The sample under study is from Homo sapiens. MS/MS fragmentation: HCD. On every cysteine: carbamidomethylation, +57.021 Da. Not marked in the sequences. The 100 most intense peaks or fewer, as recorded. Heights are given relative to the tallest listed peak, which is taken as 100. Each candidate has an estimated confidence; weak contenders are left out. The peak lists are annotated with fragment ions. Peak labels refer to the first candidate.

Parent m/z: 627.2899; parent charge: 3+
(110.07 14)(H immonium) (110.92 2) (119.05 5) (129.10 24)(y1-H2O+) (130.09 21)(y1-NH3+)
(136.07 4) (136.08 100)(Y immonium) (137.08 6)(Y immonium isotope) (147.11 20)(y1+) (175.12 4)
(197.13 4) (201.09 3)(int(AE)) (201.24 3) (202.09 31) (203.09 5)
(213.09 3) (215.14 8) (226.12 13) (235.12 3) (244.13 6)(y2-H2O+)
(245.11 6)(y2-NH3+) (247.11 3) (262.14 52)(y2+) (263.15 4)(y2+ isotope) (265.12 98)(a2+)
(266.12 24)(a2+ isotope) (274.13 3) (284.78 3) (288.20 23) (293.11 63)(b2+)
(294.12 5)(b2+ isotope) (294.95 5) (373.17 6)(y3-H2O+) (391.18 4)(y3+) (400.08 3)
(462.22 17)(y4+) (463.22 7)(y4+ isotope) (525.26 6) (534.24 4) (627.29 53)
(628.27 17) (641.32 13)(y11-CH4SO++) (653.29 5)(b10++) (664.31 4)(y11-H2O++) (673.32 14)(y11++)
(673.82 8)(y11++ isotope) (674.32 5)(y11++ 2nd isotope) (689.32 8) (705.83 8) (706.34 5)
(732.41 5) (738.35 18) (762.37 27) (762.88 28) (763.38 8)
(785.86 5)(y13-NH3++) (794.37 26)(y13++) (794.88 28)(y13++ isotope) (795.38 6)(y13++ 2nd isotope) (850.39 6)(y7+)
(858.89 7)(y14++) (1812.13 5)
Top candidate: YELESHRDQM[Oxidation]IAEDK, confident, 99%
Modifications: oxidation on M10
Formula: C78H122N22O30S
Theoretical neutral mass: 1878.8418 Da
Cleavages seen: 9 of 14
Protein match: Intraflagellar transport protein 74 homolog (IFT74, Q96LB3)
Location: 282-296
Observed mass: 1878.848 Da